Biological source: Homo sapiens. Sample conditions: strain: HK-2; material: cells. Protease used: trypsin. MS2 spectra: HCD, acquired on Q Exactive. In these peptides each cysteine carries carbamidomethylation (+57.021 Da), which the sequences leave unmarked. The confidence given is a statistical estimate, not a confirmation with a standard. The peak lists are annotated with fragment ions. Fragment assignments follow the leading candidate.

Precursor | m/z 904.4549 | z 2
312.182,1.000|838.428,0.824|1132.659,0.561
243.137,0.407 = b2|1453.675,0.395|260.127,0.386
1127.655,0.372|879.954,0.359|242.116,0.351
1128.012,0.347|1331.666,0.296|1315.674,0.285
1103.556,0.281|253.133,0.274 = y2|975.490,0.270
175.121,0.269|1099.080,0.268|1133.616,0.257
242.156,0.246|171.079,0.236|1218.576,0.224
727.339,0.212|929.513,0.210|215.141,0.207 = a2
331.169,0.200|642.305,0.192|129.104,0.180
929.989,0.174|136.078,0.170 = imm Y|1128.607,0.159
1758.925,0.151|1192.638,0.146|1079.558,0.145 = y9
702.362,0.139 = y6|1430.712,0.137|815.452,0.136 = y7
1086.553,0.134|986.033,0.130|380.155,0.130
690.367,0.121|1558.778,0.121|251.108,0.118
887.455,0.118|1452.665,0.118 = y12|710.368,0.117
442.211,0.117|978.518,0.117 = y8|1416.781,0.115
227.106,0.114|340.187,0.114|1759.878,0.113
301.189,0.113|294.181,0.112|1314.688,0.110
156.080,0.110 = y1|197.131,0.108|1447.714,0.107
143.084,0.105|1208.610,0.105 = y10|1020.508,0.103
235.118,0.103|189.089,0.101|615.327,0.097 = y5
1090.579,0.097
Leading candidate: LEIDEETYLSSFKPH [0.90]
Modifications: none
Formula: C82H122N18O28
Precursor mass error: +15.3 ppm
Explained intensity: 15%
Backbone bonds with an ion: 10 of 14
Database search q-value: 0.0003
Source protein: Exosome RNA helicase MTR4 (MTREX, P42285)
Species: Homo sapiens
Observed mass: 1806.895 Da
Residues the ladder does not order: L1-E2, D4-E5, S11-K13